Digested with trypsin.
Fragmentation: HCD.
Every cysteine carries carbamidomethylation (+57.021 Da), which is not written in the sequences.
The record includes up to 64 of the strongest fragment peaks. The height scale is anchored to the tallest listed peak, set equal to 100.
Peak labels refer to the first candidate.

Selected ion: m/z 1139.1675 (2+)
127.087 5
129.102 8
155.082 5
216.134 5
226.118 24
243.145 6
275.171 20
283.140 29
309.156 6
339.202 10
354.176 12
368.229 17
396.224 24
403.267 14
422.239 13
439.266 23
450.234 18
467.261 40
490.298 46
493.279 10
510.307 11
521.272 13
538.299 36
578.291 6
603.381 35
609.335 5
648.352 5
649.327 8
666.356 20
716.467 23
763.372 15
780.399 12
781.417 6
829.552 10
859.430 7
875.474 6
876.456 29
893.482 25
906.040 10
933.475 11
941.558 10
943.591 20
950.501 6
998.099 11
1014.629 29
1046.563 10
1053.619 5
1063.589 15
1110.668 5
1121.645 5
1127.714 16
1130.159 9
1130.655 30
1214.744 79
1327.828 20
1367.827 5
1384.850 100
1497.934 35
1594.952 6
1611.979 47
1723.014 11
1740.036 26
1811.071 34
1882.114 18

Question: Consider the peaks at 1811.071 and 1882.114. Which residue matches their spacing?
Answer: A gap of 71.043 fits alanine (A), residue mass 71.037.

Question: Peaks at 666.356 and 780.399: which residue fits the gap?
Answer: It works out to 114.043, which fits asparagine (N) (residue mass 114.043).

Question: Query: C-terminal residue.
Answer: K, that is, lysine.

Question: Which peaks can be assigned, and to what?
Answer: 275.171 y3 +GAK, 403.267 y4 +K, 490.298 y5 +S, 603.381 y6 +L, 716.467 y7 +L, 829.552 y8 +L, 943.591 y9 +N, 1014.629 y10 +A, 1127.714 y11 +L, 1214.744 y12 +S, 1327.828 y13 +I, 1384.850 y14 +G, 1497.934 y15 +L, 1611.979 y16 +N, 1740.036 y17 +Q, 1811.071 y18 +A, 906.040 y18 2+, 1882.114 y19 +A, 941.558 y19 2+, 998.099 y20 2+ +L, 155.082 b2 +GP, 283.140 b3 +Q, 396.224 b4 +L, 467.261 b5 +A, 538.299 b6 +A, 666.356 b7 +Q, 780.399 b8 +N, 893.482 b9 +L, 950.501 b10 +G, 1063.589 b11 +I, 129.102 y1-H2O, 1367.827 y14-NH3, 1594.952 y16-NH3, 1723.014 y17-NH3, 1053.619 y21-NH3 2+, 450.234 b5-NH3, 521.272 b6-NH3, 649.327 b7-NH3, 763.372 b8-NH3, 875.474 b9-H2O, 876.456 b9-NH3, 933.475 b10-NH3, 1046.563 b11-NH3, 127.087 a2, 368.229 a4, 439.266 a5, 510.307 a6, 1130.159 precursor-H2O 2+, 1130.655 precursor-NH3 2+, 216.134 int. SK, 226.118 int. PQ, 339.202 int. PQL, 609.335 int. PQLAAQ

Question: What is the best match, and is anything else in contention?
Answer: GPQLAAQNLGISLANLLLSKGAK, 0.99

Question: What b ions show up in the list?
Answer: b2, b3, b4, b5, b6, b7, b8, b9, b10 and b11.

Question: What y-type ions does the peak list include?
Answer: y3, y4, y5, y6, y7, y8, y9, y10, y11, y12, y13, y14, y15, y16, y17, y18, y19 and y20.

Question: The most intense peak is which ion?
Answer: m/z 1384.850 corresponds to y14, i.e. the last 14 residues (GISLANLLLSKGAK), charge 1+.

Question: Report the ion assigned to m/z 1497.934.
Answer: The peak at m/z 1497.934 belongs to y15, i.e. the last 15 residues (LGISLANLLLSKGAK), charge 1+.